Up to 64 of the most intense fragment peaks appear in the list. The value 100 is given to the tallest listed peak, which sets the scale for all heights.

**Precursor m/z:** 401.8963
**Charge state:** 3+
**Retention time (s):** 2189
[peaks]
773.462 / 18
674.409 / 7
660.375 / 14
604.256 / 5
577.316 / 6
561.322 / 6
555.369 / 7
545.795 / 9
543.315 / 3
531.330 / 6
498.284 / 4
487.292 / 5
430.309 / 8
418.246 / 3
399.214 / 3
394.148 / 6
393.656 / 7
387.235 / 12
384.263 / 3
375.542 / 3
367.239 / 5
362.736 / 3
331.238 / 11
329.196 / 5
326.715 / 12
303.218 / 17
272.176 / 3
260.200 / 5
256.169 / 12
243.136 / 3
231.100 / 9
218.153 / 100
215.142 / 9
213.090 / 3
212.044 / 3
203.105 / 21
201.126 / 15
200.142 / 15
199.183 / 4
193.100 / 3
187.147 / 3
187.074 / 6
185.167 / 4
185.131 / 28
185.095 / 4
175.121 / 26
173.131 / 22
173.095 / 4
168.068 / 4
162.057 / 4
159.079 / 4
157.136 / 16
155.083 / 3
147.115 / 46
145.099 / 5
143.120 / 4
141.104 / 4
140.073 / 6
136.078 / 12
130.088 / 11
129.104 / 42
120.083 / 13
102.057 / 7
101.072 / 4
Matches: {"TETVIELDKR": "99%"}
Molecular formula: C51H90N14O19
Matched intensity: 21%
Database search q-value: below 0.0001
From protein: UvrABC system protein C (uvrC, A0AB35G279)
Protein's organism: Leuconostoc gelidum
Order not shown by the fragments: T1-E2, T3-V4
Ion assignments: 102.06 (imm(E)) | 175.12 (y1) | 203.11 (a2) | 213.09 (b2-18) | 231.10 (b2) | 303.22 (y2) | 387.24 (y6^2+) | 418.25 (y3) | 487.29 (y8^2+) | 531.33 (y4) | 660.38 (y5) | 773.46 (y6)

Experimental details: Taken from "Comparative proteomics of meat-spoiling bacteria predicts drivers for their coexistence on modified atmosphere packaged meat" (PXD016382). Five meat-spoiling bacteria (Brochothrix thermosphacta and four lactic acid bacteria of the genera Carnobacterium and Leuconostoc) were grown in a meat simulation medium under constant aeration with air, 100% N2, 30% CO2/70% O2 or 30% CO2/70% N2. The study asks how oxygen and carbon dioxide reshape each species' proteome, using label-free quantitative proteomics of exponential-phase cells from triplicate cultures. Experimental condition: material: bacterial cells; medium: meat simulation medium; time: exponential growth phase. Protease: trypsin. Fragmentation: HCD; instrument: Q Exactive HF-X.